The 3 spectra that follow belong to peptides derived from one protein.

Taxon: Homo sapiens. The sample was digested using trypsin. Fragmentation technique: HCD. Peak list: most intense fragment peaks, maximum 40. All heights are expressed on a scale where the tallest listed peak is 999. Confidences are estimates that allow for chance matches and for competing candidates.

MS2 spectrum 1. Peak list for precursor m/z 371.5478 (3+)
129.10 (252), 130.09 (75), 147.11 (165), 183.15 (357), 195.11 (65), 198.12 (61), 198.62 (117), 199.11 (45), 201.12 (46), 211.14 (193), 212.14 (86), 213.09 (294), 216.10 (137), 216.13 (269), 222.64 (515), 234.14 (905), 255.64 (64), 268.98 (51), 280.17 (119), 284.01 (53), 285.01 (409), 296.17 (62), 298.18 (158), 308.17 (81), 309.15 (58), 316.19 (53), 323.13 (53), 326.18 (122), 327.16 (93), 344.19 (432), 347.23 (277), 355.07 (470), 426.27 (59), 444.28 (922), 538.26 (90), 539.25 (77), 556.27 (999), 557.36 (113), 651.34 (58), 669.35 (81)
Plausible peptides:
#1 KSQPDLPISK | confident
Annotation:
| m/z | ion |
|---|---|
| 129.10 | y1-H2O |
| 130.09 | y1-NH3 |
| 147.11 | y1 |
| 183.15 | internal LP-CO |
| 198.12 | b2-H2O |
| 199.11 | b2-NH3 |
| 201.12 | internal IS |
| 211.14 | internal LP |
| 213.09 | internal PD |
| 216.10 | internal SQ |
| 216.13 | b2 |
| 222.64 | y4++ |
| 234.14 | y2 |
| 280.17 | internal PIS-H2O |
| 298.18 | internal PIS |
| 327.16 | b3-NH3 |
| 344.19 | b3 |
| 347.23 | y3 |
| 426.27 | y4-H2O |
| 444.28 | y4 |
| 538.26 | b5-H2O |
| 539.25 | b5-NH3 |
| 556.27 | b5 |
| 557.36 | y5 |
| 651.34 | b6-H2O |
| 669.35 | b6 |

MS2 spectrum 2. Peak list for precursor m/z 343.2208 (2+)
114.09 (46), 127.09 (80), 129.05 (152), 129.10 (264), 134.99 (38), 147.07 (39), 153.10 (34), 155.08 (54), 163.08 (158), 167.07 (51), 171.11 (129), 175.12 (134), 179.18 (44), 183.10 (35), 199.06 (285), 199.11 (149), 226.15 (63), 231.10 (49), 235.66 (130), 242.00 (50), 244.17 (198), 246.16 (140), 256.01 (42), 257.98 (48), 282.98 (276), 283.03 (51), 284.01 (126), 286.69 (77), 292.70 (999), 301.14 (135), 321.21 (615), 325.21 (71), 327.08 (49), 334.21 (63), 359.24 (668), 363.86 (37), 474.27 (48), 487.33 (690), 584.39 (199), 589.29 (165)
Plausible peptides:
#1 TPKLAR | confident
Annotation:
| m/z | ion |
|---|---|
| 171.11 | a2 |
| 175.12 | y1 |
| 199.11 | b2 |
| 226.15 | internal PK |
| 235.66 | y4-NH3++ |
| 244.17 | y4++ |
| 246.16 | y2 |
| 292.70 | y5++ |
| 334.21 | parent-H2O++ |
| 359.24 | y3 |
| 487.33 | y4 |
| 584.39 | y5 |

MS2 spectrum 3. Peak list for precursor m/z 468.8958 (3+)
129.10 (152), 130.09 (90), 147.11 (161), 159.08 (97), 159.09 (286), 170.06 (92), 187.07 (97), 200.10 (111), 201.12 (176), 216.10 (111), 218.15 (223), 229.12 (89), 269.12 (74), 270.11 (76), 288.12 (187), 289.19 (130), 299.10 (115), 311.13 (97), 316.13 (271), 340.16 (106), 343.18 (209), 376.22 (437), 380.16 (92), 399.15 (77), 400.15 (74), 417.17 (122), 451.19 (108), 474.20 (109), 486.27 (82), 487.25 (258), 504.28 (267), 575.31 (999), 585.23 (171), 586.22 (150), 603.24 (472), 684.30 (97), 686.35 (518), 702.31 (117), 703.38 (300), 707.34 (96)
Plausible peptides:
#1 WETGEVQAQSAAK | confident
Annotation:
| m/z | ion |
|---|---|
| 129.10 | y1-H2O |
| 130.09 | y1-NH3 |
| 147.11 | y1 |
| 159.08 | internal TG |
| 159.09 | Imm-W |
| 187.07 | internal GE |
| 200.10 | internal QA |
| 201.12 | y2-NH3 |
| 218.15 | y2 |
| 229.12 | internal EV |
| 288.12 | internal ETG |
| 289.19 | y3 |
| 316.13 | b2 |
| 343.18 | y7-H2O++ |
| 376.22 | y4 |
| 474.20 | b4 |
| 486.27 | y5-H2O |
| 487.25 | y5-NH3 |
| 504.28 | y5 |
| 575.31 | y6 |
| 585.23 | b5-H2O |
| 603.24 | b5 |
| 684.30 | b6-H2O |
| 686.35 | y7-NH3 |
| 702.31 | b6 |
| 703.38 | y7 |

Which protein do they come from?
Lymphocyte-specific protein 1 (LSP1, P33241).

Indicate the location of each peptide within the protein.
KSQPDLPISK (217-226), TPKLAR (244-249), WETGEVQAQSAAK (267-279).

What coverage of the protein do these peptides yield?
Of 339 residues, they cover 29 (9%).